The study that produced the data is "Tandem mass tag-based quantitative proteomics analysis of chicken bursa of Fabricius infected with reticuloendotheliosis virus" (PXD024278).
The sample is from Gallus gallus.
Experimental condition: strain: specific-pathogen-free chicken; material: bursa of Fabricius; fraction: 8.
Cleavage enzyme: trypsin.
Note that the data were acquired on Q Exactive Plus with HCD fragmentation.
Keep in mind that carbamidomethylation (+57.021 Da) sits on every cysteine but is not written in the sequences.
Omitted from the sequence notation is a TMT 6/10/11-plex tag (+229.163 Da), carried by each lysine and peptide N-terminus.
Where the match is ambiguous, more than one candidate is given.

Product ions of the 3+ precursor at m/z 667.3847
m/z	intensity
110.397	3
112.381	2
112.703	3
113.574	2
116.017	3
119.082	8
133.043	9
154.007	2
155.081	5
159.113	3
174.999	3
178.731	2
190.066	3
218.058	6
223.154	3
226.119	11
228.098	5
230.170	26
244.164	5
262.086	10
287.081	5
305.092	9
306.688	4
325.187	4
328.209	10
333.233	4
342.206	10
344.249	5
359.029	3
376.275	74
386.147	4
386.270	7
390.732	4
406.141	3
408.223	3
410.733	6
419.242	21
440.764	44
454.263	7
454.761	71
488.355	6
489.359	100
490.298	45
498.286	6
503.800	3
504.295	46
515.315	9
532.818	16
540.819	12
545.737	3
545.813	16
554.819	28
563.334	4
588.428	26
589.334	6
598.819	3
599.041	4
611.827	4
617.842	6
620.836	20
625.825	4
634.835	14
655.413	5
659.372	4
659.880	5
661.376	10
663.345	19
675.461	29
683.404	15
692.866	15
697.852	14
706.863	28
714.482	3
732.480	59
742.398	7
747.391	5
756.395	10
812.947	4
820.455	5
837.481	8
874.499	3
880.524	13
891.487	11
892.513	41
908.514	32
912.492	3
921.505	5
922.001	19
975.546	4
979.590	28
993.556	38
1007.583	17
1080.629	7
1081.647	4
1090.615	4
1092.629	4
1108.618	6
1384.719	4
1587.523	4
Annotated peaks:
m/z 376.275: y1 +K
m/z 489.359: y2 +L
m/z 588.428: y3 +V
m/z 675.461: y4 +S
m/z 732.480: y5 +G
m/z 892.513: y6 +C
m/z 993.556: y7 +T
m/z 1092.629: y8 +V
m/z 659.372: y11²⁺ +PGA
m/z 386.270: b1 +R
m/z 515.315: b2 +E
m/z 306.688: b3²⁺ +P
m/z 683.404: b4 +A
m/z 342.206: b4²⁺
m/z 390.732: b5²⁺ +P
m/z 837.481: b6 +G
m/z 419.242: b6²⁺
m/z 908.514: b7 +A
m/z 454.761: b7²⁺
m/z 1007.583: b8 +V
m/z 504.295: b8²⁺
m/z 554.819: b9²⁺ +T
m/z 634.835: b10²⁺ +C
m/z 663.345: b11²⁺ +G
m/z 706.863: b12²⁺ +S
m/z 756.395: b13²⁺ +V
m/z 874.499: y6-H2O
m/z 975.546: y7-H2O
m/z 498.286: b2-NH3
m/z 820.455: b6-NH3
m/z 410.733: b6-NH3²⁺
m/z 891.487: b7-NH3
m/z 1090.615: b9-H2O
m/z 545.813: b9-H2O²⁺
m/z 625.825: b10-H2O²⁺
m/z 697.852: b12-H2O²⁺
m/z 747.391: b13-H2O²⁺
m/z 655.413: a4
m/z 880.524: a7
m/z 979.590: a8
m/z 661.376: prec-H2O³⁺
m/z 155.081: PG internal
m/z 190.066: CG-CO internal
m/z 218.058: CG internal
m/z 226.119: APG internal
m/z 262.086: TC internal
m/z 287.081: CGS-H2O internal
m/z 305.092: CGS internal
m/z 325.187: PGAV internal
m/z 406.141: TCGS internal
m/z 133.043: immonium C(cam)
m/z 230.170: whole tag
Best candidate: REPAPGAVTCGSVLK
Match confidence: 99%
Alternatives: none in contention
Precursor mass error: +1.6 ppm
Bond coverage: 14 of 14
Protein: Stromal cell derived factor 2 like 1 (SDF2L1, Q5ZIB0)
Residues: 20-34
Precursor neutral mass: 1999.132 Da
Peptide ends: one end was not made by the enzyme
Stretches of unproven order: none